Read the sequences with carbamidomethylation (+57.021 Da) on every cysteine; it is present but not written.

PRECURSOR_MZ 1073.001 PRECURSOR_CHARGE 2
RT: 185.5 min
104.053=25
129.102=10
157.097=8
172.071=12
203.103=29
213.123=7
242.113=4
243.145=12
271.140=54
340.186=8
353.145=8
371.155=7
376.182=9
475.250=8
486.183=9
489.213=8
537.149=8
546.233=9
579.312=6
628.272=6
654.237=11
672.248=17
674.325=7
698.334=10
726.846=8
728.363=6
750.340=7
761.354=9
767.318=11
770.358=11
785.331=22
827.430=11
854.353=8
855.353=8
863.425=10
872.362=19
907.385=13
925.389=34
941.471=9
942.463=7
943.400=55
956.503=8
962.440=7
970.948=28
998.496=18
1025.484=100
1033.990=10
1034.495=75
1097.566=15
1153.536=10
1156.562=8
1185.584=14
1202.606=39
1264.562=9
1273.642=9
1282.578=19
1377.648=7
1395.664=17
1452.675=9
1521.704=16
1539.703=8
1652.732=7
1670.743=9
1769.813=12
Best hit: GPSEN(deam)GELSAPLELGSMVNGVS
Est. probability: 0.98
Monoisotopic mass: 2143.9943 Da
Matched intensity: 55%
Cleavages seen: 14 of 21
Organism: Homo sapiens
Identified fragments: 104.053 (M immonium) | 129.102 (internal GV-CO) | 157.097 (internal GV) | 172.071 (internal NG) | 242.113 (b3) | 271.140 (internal VNG) | 340.186 (internal PLE) | 353.145 (b4-H2O) | 371.155 (b4) | 376.182 (y4) | 475.250 (y5) | 486.183 (b5) | 654.237 (b7-H2O) | 672.248 (b7) | 750.340 (y8) | 767.318 (b8-H2O) | 785.331 (b8) | 854.353 (b9-H2O) | 855.353 (b9-H2O 13C) | 863.425 (y9) | 872.362 (b9) | 925.389 (b10-H2O) | 943.400 (b10) | 1153.536 (b12) | 1185.584 (y12-NH3) | 1202.606 (y12) | 1264.562 (b13-H2O) | 1273.642 (y13) | 1282.578 (b13) | 1377.648 (b14-H2O) | 1395.664 (b14) | 1452.675 (b15) | 1521.704 (b16-H2O) | 1539.703 (b16) | 1652.732 (b17-H2O) | 1670.743 (b17) | 1769.813 (b18)

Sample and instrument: In terms of species, the sample is from Homo sapiens. The study asks how loss of mitochondrial DNA affects the whole cell by comparing rho0 cells with their parental osteosarcoma line 143B.TK-. Proteome, phosphoproteome and ubiquitinome were quantified by SILAC with label-swap replicates, so each run holds a mix of both cell lines. Targeted metabolomics by MRM was done alongside. Sample conditions: material: cells; strain: 143B.TK- and its rho0 derivative (mixed); method: SILAC labelling, Q Exactive; silac mix: rho0 cells versus parental 143B.TK- cells. How were the ions fragmented? By HCD.